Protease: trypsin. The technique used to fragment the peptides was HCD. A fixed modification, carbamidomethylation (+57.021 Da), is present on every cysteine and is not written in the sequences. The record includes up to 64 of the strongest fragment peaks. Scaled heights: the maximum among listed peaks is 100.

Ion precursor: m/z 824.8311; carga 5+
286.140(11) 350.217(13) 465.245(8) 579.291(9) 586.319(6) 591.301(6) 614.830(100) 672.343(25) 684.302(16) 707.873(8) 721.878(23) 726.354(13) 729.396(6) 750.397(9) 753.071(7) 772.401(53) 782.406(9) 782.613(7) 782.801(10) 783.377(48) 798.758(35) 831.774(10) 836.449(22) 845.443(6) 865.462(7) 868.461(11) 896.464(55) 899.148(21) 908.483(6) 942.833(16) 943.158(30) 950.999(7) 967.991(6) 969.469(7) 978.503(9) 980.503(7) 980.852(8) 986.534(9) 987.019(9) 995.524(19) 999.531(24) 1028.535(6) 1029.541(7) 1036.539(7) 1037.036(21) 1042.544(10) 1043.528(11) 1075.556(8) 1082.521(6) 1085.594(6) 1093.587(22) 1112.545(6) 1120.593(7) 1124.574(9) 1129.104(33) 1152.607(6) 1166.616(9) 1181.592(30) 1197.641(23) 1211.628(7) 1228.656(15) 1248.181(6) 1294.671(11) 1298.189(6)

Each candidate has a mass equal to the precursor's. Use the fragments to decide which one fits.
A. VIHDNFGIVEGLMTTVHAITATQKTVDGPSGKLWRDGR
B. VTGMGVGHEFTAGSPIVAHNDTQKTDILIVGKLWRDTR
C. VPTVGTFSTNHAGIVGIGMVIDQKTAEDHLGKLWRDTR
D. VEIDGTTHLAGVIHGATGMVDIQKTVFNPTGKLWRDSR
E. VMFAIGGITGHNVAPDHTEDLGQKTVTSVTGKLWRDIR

(A)
The matched b and y ions number 34 for A, 0 for B, 1 for C, 3 for D and 0 for E.

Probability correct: 0.99
What each peak is: y11++ at 614.830; b8 at 896.464; y14++ at 772.401; b7 at 783.377; y22+++ at 798.758; y21++ at 1129.104; b11 at 1181.592; y12++ at 672.343; y28+++ at 999.531; y13++ at 721.878; y22++ at 1197.641; y15++ at 836.449; y20++ at 1093.587; y25+++ at 899.148; y19++ at 1037.036; b9 at 995.524; y26+++ at 942.833; y11 at 1228.656; b3 at 350.217; b6 at 726.354; internal-VEG at 286.140; a8 at 868.461; b12 at 1294.671; y29+++ at 1042.544; y23+++ at 831.774; b9-NH3 at 978.503; b5 at 579.291; b10 at 1124.574; y36^5 at 782.406; y30+++ at 1075.556; b4 at 465.245; y24+++ at 865.462; y21-NH3++ at 1120.593; y36^5 isotope at 782.613; y17++ at 950.999; y21+++ at 753.071; y11-NH3 at 1211.628; y10++ at 586.319; y19-NH3++ at 1028.535; b11++ at 591.301; y20+++ at 729.396; b18++ at 967.991